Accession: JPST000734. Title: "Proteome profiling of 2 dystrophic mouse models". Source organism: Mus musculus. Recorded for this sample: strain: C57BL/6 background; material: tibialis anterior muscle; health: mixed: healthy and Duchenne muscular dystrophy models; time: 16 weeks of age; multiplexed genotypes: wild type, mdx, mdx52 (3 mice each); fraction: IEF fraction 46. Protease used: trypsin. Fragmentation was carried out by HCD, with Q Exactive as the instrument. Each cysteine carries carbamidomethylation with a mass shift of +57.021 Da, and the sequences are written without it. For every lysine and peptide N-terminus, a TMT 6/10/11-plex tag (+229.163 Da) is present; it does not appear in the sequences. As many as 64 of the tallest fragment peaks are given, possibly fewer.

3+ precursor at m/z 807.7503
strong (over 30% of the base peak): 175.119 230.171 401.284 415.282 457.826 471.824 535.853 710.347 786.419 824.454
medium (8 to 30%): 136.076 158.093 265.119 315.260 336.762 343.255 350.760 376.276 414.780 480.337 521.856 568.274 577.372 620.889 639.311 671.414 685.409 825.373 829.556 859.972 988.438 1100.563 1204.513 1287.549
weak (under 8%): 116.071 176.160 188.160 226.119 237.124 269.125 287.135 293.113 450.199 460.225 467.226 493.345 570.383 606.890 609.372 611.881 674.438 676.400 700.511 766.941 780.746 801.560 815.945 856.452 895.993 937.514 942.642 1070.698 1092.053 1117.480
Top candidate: LKEIQM[+15.9949]SEYDAATYER
Match confidence: firm, 99%
Close rivals: none close
Molecular formula: C100[13C]8H171N23[15N]2O35S
Error: -0.4 ppm
Intensity explained: 65%
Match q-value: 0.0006
Protein match: von Willebrand factor A domain-containing protein 8 (Vwa8, Q8CC88)
Residues: 1627-1642
Taxon: Mus musculus
Measured neutral mass: 2420.229 Da
Order taken from the database: Y14-E15
Annotated peaks: 175.12 is y1; 467.23 is y3; 568.27 is y4; 639.31 is y5; 710.35 is y6; 825.37 is y7; 988.44 is y8; 1117.48 is y9; 1204.51 is y10; 343.26 is b1; 700.51 is b2; 350.76 is b2^2+; 829.56 is b3; 415.28 is b3^2+; 942.64 is b4; 471.82 is b4^2+; 1070.70 is b5; 535.85 is b5^2+; 609.37 is b6^2+; 856.45 is b10^2+; 158.09 is y1-NH3; 287.14 is y2-NH3; 450.20 is y3-NH3; 1287.55 is y11-CH4SO; 315.26 is a1; 801.56 is a3; 786.42 is parent-CH4SO^3+; 237.12 is int(TY-CO); 265.12 is int(TY); 293.11 is int(EY); 136.08 is immonium Y; 230.17 is whole tag